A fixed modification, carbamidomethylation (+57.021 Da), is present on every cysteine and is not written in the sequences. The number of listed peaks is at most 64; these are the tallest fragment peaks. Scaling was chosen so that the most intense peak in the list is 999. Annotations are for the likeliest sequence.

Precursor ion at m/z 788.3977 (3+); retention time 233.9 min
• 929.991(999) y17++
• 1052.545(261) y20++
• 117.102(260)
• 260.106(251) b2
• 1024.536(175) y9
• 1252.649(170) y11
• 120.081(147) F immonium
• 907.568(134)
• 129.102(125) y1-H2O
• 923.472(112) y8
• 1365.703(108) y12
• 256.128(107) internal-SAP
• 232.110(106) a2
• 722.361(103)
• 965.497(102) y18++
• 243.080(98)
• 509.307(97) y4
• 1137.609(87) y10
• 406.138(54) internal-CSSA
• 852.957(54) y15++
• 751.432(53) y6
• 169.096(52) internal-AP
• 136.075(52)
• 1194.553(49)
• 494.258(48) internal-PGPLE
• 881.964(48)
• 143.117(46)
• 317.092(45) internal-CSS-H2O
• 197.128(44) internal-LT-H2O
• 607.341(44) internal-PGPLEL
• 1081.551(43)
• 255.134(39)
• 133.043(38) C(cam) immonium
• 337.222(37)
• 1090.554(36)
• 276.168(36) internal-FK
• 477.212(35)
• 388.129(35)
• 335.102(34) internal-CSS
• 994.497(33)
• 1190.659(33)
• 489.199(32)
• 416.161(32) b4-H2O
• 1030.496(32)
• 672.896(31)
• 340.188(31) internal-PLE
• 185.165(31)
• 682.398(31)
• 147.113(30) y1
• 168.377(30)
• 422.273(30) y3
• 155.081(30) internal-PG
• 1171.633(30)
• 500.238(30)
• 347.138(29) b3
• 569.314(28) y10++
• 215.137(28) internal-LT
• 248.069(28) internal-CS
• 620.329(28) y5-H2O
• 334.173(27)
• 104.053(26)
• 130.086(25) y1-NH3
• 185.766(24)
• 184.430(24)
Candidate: VCSSAPGPLELDLTGDLESFKK
Probability correct: 0.99
Matched intensity: 72%; Bond coverage: 14 of 21; Protein's organism: Homo sapiens

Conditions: Sample organism: Homo sapiens. Recorded for this sample: fraction: 08. Fragmentation type: HCD.